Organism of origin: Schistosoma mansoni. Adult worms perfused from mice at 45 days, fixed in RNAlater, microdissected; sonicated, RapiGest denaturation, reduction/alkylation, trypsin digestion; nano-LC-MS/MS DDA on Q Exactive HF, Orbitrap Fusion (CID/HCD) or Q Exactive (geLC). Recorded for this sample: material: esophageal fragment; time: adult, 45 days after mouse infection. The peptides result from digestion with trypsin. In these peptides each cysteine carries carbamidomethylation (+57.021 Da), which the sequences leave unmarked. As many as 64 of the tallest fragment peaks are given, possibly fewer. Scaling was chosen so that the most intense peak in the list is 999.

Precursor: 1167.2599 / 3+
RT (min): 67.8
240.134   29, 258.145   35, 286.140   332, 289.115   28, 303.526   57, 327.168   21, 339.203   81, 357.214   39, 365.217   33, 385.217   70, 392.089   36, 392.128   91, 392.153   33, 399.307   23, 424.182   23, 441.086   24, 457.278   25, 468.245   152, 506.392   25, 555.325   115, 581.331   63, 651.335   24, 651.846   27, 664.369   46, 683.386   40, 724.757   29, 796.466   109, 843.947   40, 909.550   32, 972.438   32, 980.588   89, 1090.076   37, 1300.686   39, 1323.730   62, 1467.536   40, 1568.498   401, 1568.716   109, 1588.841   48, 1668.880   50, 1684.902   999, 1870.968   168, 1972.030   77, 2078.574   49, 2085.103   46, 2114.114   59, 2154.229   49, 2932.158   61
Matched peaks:
* 1684.902 = y15+
* 286.140 = b3+
* 1870.968 = y16+
* 468.245 = int PQIE
* 555.325 = y5+
* 796.466 = y7+
* 980.588 = y9+
* 339.203 = int PQI
* 1972.030 = y17+
* 385.217 = y3+
* 581.331 = int PQIEI
* 1323.730 = y12+
* 2085.103 = y18+
* 683.386 = y6+
* 258.145 = a3+
* 909.550 = y8+
* 289.115 = int SNS
Match: GDIVSNSSTSPQIEITWPTYTNQALLQGIHTK
Reliability: 0.90
Chemical formula: C154H243N41O52
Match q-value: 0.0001
Stretches of unproven order: G1-I3, V4-E14, P18-Y20, T21-Q23, G28-I29, H30-K32